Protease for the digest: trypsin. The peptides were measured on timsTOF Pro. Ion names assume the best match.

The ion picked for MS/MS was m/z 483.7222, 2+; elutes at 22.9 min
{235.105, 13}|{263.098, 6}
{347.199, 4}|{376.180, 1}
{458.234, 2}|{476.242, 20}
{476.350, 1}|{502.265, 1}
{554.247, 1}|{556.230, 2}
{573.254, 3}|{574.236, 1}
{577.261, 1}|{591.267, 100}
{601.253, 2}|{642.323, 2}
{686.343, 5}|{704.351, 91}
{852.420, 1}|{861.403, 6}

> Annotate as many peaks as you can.
y3 +ATR at 347.20; y4 +E at 476.24; y5 +D at 591.27; y6 +I at 704.35; b2 +DF at 263.10; b3 +I at 376.18; y4-18 at 458.23; y5-18 at 573.25; y5-17 at 574.24; y6-18 at 686.34; a2 at 235.11

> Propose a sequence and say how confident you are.
DFIDEATR - 99%